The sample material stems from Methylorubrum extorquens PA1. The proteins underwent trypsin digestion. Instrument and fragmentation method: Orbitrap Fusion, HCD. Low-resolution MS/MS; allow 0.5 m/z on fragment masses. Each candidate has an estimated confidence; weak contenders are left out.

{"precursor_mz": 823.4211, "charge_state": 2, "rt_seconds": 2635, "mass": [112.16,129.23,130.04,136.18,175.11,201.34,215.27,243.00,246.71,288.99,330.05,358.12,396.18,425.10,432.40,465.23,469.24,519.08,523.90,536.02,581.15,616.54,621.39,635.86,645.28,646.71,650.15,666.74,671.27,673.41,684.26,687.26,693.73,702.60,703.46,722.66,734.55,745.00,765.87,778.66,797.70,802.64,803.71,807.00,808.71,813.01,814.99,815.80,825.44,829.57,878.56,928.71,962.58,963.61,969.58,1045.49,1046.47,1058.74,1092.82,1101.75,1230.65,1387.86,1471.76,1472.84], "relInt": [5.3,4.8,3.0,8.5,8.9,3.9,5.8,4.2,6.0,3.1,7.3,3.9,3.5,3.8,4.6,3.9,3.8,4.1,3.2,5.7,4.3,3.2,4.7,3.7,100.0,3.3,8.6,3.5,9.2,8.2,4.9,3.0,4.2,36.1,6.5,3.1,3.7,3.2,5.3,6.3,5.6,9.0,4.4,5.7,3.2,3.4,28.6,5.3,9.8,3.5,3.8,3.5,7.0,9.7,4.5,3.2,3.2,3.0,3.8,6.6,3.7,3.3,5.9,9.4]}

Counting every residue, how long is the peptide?
Peptide length = 14 residues.

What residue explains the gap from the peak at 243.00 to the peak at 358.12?
Here the gap is 115.12, a match for aspartate (D) with its residue mass of 115.03.

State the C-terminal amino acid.
R (arginine).

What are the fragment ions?
175.11 = y1; 215.27 = a2; 243.00 = b2; 330.05 = a3; 358.12 = b3; 645.28 = y11 2+; 671.27 = b12-H2O 2+ or b12-NH3 2+; 673.41 = y6; 684.26 = b6; 702.60 = y12 2+; 962.58 = y8; 1230.65 = b11; 1471.76 = b13

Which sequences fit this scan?
IEDAVREC[Carbamidomethyl]VASQLR [98%]

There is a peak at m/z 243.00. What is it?
The peak at m/z 243.00 comes from b2, that is, the first 2 residues (IE), charge 1+.

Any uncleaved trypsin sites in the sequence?
Missed sites: 1, after R6.

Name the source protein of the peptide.
Uncharacterized protein (BK022_07780, A0A1S1P7S9), residues 79 to 92 (shared; other genes: 2).

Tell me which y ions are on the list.
y1, y6, y8, y11 and y12.